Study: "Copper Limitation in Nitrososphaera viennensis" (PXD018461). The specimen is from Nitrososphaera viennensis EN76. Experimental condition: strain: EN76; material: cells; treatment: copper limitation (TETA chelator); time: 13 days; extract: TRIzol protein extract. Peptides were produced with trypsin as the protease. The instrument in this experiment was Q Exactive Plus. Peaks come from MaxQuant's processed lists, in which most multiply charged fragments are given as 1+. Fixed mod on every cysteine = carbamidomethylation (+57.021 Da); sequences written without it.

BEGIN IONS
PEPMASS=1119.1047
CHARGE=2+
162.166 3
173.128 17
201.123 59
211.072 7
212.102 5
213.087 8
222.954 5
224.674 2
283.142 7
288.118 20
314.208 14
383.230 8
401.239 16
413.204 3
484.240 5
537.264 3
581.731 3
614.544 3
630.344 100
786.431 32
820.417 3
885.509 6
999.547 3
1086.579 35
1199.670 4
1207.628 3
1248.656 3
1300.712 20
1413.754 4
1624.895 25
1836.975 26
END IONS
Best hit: TVISPDPNLTISNVGVPTDVAK
Chance of being right: 99%
Mods: none
Theoretical neutral mass: 2236.1951 Da
Precursor mass error: -0.1 ppm
Bonds covered: 11 of 21
Source protein: Multifunctional fusion protein (rpoA, A0A060HJ87)
Residues: 380-401
Precursor neutral mass: 2236.195 Da
Order not shown by the fragments: T1-V2, P5-D6, P7-L9, G15-V16, P17-K22
Explained peaks:
ion	m/z
y6	630.344
b2	201.123
y11	1086.579
y8	786.431
y18	1836.975
y16	1624.895
y13	1300.712
a2	173.128
b4	401.239
b3	314.208
int PD	213.087
b4-18	383.230
y9	885.509
int PN	212.102
int PTDVA	484.240
y12	1199.670
y10	999.547
int ISPD	413.204
int PDPNL	537.264